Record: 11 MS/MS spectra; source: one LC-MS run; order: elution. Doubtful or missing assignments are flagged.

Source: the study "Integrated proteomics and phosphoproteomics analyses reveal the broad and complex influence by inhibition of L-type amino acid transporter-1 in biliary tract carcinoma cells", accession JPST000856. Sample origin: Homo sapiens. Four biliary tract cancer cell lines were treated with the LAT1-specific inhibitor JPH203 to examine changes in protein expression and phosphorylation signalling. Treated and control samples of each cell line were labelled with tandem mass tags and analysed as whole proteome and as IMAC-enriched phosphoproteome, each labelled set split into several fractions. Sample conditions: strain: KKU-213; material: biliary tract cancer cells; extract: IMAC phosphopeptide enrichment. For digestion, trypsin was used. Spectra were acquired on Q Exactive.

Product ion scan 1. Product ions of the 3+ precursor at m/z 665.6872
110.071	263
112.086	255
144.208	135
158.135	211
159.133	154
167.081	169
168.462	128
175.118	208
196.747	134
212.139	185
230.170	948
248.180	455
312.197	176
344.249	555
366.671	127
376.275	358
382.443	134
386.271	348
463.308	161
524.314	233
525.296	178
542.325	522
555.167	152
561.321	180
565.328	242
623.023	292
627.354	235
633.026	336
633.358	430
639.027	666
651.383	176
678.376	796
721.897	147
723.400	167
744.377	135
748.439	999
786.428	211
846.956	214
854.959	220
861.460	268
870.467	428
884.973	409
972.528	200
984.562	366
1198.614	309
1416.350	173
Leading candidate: [+229.1629]-RSS[+79.9663]PEQPRPSTSK[+229.1629] (highly likely, 95%); else [+229.1629]-RS[+79.9663]SPEQPRPSTSK[+229.1629] (less likely, 5%)
Localization is not certain.
Fragment assignments under the best match: 748.44 = y5, 230.17 = tag ion, 678.38 = y10^2, 542.33 = b3-98, 633.36 = precursor-98^3 13C, 984.56 = y7-17, 376.28 = y1, 386.27 = b1, 633.03 = precursor-98^3, 112.09 = imm(R-17), 565.33 = y8^2, 651.38 = y4, 463.31 = y2

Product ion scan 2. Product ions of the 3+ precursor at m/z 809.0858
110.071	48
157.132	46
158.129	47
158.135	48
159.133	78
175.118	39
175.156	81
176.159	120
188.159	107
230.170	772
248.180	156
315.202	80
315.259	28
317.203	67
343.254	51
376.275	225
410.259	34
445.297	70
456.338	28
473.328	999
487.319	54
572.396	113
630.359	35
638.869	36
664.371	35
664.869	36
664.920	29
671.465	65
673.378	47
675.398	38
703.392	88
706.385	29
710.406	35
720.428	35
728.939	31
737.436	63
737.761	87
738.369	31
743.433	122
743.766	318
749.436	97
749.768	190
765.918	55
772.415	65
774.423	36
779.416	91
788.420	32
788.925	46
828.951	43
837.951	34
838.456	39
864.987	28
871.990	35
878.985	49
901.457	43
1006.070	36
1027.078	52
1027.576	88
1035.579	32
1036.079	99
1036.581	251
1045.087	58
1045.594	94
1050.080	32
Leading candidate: [+229.1629]-TRSES[+79.9663]EK[+229.1629]ST[+79.9663]EVVPK[+229.1629] picked at isotope +1 (about even, 55%); else [+229.1629]-TRSESEK[+229.1629]S[+79.9663]T[+79.9663]EVVPK[+229.1629] picked at isotope +1 (less likely, 20%); else [+229.1629]-TRSES[+79.9663]EK[+229.1629]S[+79.9663]TEVVPK[+229.1629] picked at isotope +1 (less likely, 15%)
Localization is not certain.
Fragment assignments under the best match: 473.33 = y2, 230.17 = tag ion, 376.28 = y1, 572.40 = y3, 703.39 = b4, 772.42 = b5-98, 671.47 = y4, 487.32 = b2, 673.38 = b8-98^2, 901.46 = b6-98, 675.40 = a4, 728.94 = y9-98^2

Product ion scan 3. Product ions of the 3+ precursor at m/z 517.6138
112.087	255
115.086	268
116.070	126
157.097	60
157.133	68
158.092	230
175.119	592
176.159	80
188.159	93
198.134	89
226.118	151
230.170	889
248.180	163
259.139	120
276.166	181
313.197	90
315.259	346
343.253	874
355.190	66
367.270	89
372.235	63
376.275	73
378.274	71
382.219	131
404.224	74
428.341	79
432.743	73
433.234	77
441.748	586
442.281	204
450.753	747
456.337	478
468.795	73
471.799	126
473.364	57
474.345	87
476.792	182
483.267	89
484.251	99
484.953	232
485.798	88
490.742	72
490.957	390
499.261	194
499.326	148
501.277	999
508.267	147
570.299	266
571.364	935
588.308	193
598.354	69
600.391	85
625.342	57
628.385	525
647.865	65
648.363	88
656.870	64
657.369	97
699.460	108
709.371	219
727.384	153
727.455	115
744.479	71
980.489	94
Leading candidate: [+229.1629]-LIN[+0.9840]GVRS[+79.9663]PQTR (highly likely, 90%)
Fragment assignments: 501.28 = y4, 571.36 = b3, 230.17 = tag ion, 343.25 = b1, 175.12 = y1, 441.75 = y8-98^2, 628.39 = b4, 456.34 = b2, 315.26 = a1, 570.30 = y5-98, 112.09 = imm(R-17), 484.95 = precursor-98^3, 158.09 = y1-17, 442.28 = b6^2, 499.26 = y9-98^2, 476.79 = b7-98^2, 276.17 = y2, 226.12 = internal-PQ, 259.14 = y2-17, 727.46 = b5, 699.46 = a5, 484.25 = y4-17, 313.20 = internal-GVR, 483.27 = y4-18, 600.39 = a4, 428.34 = a2, 404.22 = y3, 157.10 = internal-GV

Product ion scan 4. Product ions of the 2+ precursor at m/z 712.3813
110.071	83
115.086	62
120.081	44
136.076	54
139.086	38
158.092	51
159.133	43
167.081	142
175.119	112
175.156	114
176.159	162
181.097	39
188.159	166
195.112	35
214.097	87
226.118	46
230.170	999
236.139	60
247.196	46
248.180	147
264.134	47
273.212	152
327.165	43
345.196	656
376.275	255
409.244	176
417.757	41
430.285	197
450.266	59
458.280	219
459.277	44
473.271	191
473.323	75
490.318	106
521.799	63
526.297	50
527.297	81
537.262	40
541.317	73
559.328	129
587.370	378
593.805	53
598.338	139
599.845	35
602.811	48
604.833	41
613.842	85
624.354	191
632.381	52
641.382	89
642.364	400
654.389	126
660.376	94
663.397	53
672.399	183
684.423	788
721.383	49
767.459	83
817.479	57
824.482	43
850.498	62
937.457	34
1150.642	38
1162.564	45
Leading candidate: [+229.1629]-DITT[+79.9663]PPNK[+229.1629] (almost certain, 99%)
Fragment assignments: 230.17 = tag ion, 684.42 = y4, 345.20 = b1, 642.36 = b4-98, 587.37 = y3, 376.28 = y1, 458.28 = b2, 430.29 = a2, 559.33 = b3, 490.32 = y2, 767.46 = y5-98, 541.32 = b3-18, 663.40 = precursor-98^2

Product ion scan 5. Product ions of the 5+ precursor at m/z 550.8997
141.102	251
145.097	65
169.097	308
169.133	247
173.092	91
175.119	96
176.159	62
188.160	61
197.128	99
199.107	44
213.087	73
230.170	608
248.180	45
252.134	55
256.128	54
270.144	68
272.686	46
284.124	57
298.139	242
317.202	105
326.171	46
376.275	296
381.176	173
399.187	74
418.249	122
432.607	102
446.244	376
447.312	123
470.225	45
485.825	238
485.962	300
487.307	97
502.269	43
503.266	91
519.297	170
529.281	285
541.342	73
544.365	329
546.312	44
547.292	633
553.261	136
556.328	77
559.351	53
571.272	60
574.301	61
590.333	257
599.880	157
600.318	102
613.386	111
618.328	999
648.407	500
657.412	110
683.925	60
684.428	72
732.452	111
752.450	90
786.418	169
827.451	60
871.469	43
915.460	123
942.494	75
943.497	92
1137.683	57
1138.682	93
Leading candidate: [+229.1629]-SETAPAETATPAPVEK[+229.1629]S[+79.9663]PAK[+229.1629] picked at isotope +1 (almost certain, 99%)
Fragment assignments: 618.33 = b4, 547.29 = b3, 230.17 = tag ion, 648.41 = y8-98^2, 446.24 = b2, 544.37 = y3, 169.10 = internal-AP, 376.28 = y1, 529.28 = b3-18, 590.33 = y6-18^2, 141.10 = internal-AP-28, 169.13 = internal-PV-28, 298.14 = internal-PAE, 485.83 = y5-98^2, 519.30 = a3, 786.42 = b6, 599.88 = y7-98^2, 915.46 = b7, 447.31 = y2, 418.25 = a2, 613.39 = y4-98, 732.45 = y10-98^2, 317.20 = b1, 600.32 = b4-18, 197.13 = internal-PV, 487.31 = internal-EK[+229.1629], 173.09 = internal-TA, 399.19 = internal-ETAP, 684.43 = y9-98^2 13C, 270.14 = internal-TAP, 145.10 = internal-TA-28, 683.93 = y9-98^2, 571.27 = internal-PAETAT, 252.13 = internal-TAP-18, 326.17 = internal-PVE, 272.69 = y3^2, 470.23 = internal-PAETA, 199.11 = internal-TP

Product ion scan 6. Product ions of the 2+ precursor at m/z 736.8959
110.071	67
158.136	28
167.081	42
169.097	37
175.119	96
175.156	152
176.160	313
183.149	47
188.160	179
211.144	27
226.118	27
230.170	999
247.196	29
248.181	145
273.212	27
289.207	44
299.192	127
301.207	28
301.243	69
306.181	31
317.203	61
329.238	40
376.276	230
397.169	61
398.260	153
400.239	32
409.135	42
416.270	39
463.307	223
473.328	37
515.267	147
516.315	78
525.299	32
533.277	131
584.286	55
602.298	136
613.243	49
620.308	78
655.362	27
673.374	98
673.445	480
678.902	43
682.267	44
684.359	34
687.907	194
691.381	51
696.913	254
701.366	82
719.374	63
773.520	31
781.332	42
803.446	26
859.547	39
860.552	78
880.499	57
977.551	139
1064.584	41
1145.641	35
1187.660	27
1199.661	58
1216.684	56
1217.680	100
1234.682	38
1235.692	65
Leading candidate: [+229.1629]-S[+79.9663]TDSVPISK[+229.1629] picked at isotope +1 (highly likely, 85%); else [+229.1629]-ST[+79.9663]DSVPISK[+229.1629] picked at isotope +1 (less likely, 10%)
Localization is not certain.
Fragment assignments under the best match: 230.17 = tag ion, 673.45 = y4, 376.28 = y1, 463.31 = y2, 515.27 = b3-98, 602.30 = b4-98, 701.37 = b5-98, 860.55 = y6 13C, 397.17 = b1, 613.24 = b3, 682.27 = b4-18, 781.33 = b5-18, 859.55 = y6, 400.24 = b2-98

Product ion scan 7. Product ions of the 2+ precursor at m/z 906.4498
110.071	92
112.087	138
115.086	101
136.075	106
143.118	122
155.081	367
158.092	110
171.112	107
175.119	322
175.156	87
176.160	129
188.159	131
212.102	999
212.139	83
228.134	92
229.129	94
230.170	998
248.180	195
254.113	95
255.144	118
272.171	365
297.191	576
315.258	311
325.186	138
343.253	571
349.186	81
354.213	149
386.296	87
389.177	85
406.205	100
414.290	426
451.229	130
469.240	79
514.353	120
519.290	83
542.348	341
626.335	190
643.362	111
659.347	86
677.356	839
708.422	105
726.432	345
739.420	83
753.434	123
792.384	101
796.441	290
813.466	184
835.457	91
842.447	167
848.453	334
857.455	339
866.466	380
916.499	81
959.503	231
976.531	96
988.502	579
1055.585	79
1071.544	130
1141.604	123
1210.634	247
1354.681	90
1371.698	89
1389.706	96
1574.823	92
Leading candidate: [+229.1629]-LAQTT[+79.9663]PVDSALGSSR (highly likely, 95%)
Fragment assignments: 230.17 = tag ion, 677.36 = y7, 988.50 = y10, 343.25 = b1, 414.29 = b2, 726.43 = b5-98, 542.35 = b3, 175.12 = y1, 315.26 = a1, 112.09 = imm(R-17), 1071.54 = y11-98, 514.35 = a3, 158.09 = y1-17, 792.38 = y8, 406.21 = y4, 386.30 = a2, 659.35 = y7-18, 389.18 = y4-17, 519.29 = y5, 349.19 = y3

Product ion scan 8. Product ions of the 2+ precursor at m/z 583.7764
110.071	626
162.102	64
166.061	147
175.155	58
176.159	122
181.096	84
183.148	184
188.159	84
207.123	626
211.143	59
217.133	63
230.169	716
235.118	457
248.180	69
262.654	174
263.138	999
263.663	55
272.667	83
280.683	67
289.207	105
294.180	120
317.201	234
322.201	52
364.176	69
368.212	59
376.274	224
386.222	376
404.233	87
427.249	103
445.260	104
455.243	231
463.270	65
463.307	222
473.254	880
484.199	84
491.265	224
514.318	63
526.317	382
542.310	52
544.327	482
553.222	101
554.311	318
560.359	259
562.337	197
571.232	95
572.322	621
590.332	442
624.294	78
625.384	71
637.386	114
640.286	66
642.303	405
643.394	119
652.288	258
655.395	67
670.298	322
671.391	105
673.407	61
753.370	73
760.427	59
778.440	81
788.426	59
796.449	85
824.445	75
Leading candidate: [+229.1629]-SS[+79.9663]SVPHPF (highly likely, 85%); else [+229.1629]-SSS[+79.9663]VPHPF (less likely, 10%)
Localization is not certain.
Fragment assignments under the best match: 263.14 = y2, 473.25 = b3-98, 230.17 = tag ion, 110.07 = imm(H), 572.32 = b4-98, 642.30 = a4, 386.22 = b2-98, 670.30 = b4, 652.29 = b4-18, 317.20 = b1, 289.21 = a1, 553.22 = b3-18, 571.23 = b3, 484.20 = b2

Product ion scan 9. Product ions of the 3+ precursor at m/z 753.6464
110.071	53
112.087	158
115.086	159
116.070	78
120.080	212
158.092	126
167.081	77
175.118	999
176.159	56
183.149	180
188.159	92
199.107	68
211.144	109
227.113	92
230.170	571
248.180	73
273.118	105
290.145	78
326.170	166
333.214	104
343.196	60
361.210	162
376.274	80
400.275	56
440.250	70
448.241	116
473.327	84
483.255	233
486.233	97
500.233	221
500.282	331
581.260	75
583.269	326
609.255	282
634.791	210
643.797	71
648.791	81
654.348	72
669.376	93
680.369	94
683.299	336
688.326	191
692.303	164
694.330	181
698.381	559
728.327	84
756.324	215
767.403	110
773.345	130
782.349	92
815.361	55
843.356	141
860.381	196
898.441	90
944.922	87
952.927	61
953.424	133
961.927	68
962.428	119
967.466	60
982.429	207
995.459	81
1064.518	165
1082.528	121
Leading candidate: [+229.1629]-MSC[+57.0215]FS[+79.9663]RPSMS[+79.9663]PTPLDR picked at isotope +1 (highly likely, 85%); else anything else (less likely, 15%)
Fragment assignments: 175.12 = y1, 230.17 = tag ion, 698.38 = y6, 500.28 = y4, 483.26 = y4-17, 120.08 = imm(F), 326.17 = internal-PLD, 361.21 = b1, 112.09 = imm(R-17), 158.09 = y1-17, 1082.53 = y10-98, 448.24 = b2, 767.40 = y7-98, 273.12 = y2-17, 333.21 = a1, 680.37 = y6-18, 898.44 = y8-98, 290.15 = y2

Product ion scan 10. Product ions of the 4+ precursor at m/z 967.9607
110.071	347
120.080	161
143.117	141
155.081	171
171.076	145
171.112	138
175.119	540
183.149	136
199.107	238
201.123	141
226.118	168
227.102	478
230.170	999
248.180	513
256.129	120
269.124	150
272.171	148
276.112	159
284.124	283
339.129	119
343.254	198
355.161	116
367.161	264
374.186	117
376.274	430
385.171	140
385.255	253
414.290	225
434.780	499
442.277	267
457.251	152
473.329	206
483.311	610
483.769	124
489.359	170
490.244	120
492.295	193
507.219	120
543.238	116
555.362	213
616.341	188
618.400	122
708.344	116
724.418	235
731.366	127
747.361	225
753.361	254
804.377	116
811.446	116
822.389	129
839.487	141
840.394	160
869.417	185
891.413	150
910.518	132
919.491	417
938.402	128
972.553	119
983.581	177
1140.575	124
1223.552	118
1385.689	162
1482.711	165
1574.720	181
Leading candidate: [+229.1629]-SGYTDSES[+79.9663]SASLPRSPPPTVDESADN[+0.9840]AFHLGPLR picked at isotope +1 (about even, 40%); else [+229.1629]-SGYTDSES[+79.9663]SASLPRSPPPTVDESADNAFHLGPLR picked at isotope +2 (less likely, 20%); else [+229.1629]-SGYTDSESSASLPRS[+79.9663]PPPTVDESADNAFHLGPLR picked at isotope +2 (less likely, 10%); else [+229.1629]-SGYTDSESS[+79.9663]ASLPRSPPPTVDESADNAFHLGPLR picked at isotope +2 (less likely, 10%); else anything else (less likely, 20%)
Fragment assignments under the best match: 230.17 = tag ion, 175.12 = y1, 110.07 = imm(H), 442.28 = y4, 753.36 = b5, 385.26 = y3, 555.36 = y5, 120.08 = imm(F), 840.39 = b6, 839.49 = y7, 910.52 = y8, 822.39 = b6-18, 1140.58 = y10

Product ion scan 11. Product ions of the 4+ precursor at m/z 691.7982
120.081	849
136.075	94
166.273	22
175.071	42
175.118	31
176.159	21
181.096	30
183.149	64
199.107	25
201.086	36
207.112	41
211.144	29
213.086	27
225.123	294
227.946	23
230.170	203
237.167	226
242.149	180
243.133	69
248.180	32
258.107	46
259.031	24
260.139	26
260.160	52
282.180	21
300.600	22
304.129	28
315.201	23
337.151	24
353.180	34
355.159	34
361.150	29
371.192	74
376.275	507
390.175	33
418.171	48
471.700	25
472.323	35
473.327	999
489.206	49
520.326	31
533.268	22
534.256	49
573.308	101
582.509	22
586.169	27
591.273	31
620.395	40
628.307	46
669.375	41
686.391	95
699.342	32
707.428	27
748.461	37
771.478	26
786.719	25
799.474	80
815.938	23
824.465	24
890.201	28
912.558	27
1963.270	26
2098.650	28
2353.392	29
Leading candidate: [+229.1629]-SEPQY[+79.9663]DHTAGS[+79.9663]S[+79.9663]QSLSFPK[+229.1629] (less likely, 10%); else [+229.1629]-SEPQY[+79.9663]DHTAGSS[+79.9663]QS[+79.9663]LSFPK[+229.1629] (less likely, 10%); else [+229.1629]-SEPQY[+79.9663]DHTAGS[+79.9663]SQS[+79.9663]LSFPK[+229.1629] (less likely, 5%); else [+229.1629]-SEPQY[+79.9663]DHT[+79.9663]AGS[+79.9663]SQSLSFPK[+229.1629] (less likely, 5%); else anything else (more likely than not, 70%)
Localization is not certain.
Fragment assignments under the best match: 473.33 = y2, 120.08 = imm(F), 376.28 = y1, 237.17 = y2^2, 230.17 = tag ion, 136.08 = imm(Y), 620.40 = y3, 355.16 = internal-EPQ, 707.43 = y4, 337.15 = internal-EPQ-18